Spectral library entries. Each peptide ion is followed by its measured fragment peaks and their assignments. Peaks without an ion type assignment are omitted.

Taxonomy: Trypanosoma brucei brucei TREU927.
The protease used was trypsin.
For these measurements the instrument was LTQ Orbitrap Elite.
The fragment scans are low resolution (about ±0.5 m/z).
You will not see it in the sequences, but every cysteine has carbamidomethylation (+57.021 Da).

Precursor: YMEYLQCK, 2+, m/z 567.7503
[840.45:100] = y6
[267.08:45] = a2
[295.07:33] = b2
[711.41:33] = y5
[841.46:28] = y6 13C
[548.33:19] = y4
[424.18:16] = b3
[435.23:11] = y3
[700.27:10] = b5
[418.18:8] = y3-NH3
[712.37:7] = y5 13C
[307.11:7] = y2
[531.33:6] = y4-NH3
[971.50:6] = y7
[417.24:5] = y3-H2O
Conf.: 99%

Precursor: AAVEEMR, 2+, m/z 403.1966
[332.18:100] = y5 2+
[393.97:69] = p-H2O 2+
[564.28:55] = y4
[663.37:49] = y5
[143.11:21] = b2
[175.09:16] = y1
[242.10:13] = b3
[371.18:12] = b4
[435.21:10] = y3
[306.20:6] = y2
[565.34:5] = y4 13C
[631.30:4] = b6
[500.35:4] = b5
[664.42:3] = y5 13C
Conf.: 99%

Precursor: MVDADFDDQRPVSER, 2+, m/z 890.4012
[718.04:100] = y12 2+
[625.05:99] = y10 2+
[871.54:75] = y7
[436.44:61] = y7 2+
[872.70:37] = y7 13C
[587.40:36] = y5
[493.94:29] = y8 2+
[854.54:16] = y7-NH3
[1193.59:16] = b10
[986.62:14] = y8
[427.56:12] = y7-H2O 2+
[909.30:12] = b8
[1605.74:10] = b14
[679.38:9] = b6
[853.65:8] = y7-H2O
[588.43:6] = y5 13C
[855.59:6] = y7-NH3 13C
[969.59:6] = y8-NH3
[532.29:5] = b5
[775.66:5] = y13 2+
[910.41:5] = b8 13C
[726.51:5] = y6-NH3
[1606.93:5] = b14 13C
Conf.: 99%

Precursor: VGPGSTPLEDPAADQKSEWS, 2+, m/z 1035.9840
[958.19:100] = y18 2+
[1118.51:94] = y10
[1119.60:62] = y10 13C
[1572.79:51] = y14
[953.45:51] = b10
[1573.72:48] = y14 13C
[983.62:44] = b19 2+
[1233.50:31] = y11
[764.31:27] = y6
[1307.64:25] = b14
[954.46:25] = b10 13C
[1192.64:19] = b13
[950.33:18] = y8
[1234.58:18] = y11 13C
[890.50:17] = b18 2+
[820.41:14] = b9-H2O
[838.43:14] = b9
[1308.71:14] = b14 13C
[879.44:13] = y7
[935.57:12] = b10-H2O
[1761.77:11] = b18-H2O
[949.18:10] = y18-H2O 2+
[481.34:10] = b6-H2O
Conf.: 99%

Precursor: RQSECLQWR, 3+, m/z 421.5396
[387.81:100] = b6 2+
[489.32:80] = y3
[451.80:69] = b7 2+
[361.27:54] = y2
[661.35:31] = b5
[501.26:29] = b4
[602.46:22] = y4
[175.16:19] = y1
[331.23:19] = b5 2+
[354.32:18] = b3-H2O
Conf.: 99%

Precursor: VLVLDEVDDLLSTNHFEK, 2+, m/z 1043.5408
[862.41:100] = y7
[863.42:65] = y7 13C
[1318.74:60] = y11
[975.51:57] = y8
[1319.67:52] = y11 13C
[1088.55:49] = y9
[1203.73:48] = y10
[937.58:42] = y16 2+
[888.18:39] = y15 2+
[998.55:36] = b9
[775.35:32] = y6
[1204.66:27] = y10 13C
[1417.79:26] = y12
[1111.66:26] = b10
[831.48:26] = y14 2+
[669.42:26] = b6
[976.57:22] = y8 13C
[674.48:21] = y5
[1546.86:19] = y13
[994.25:18] = y17 2+
[423.26:18] = y3
[1089.63:17] = y9 13C
[776.45:16] = y6 13C
[768.57:15] = b7
[1300.77:15] = y11-H2O
[845.46:15] = y7-NH3
Conf.: 99%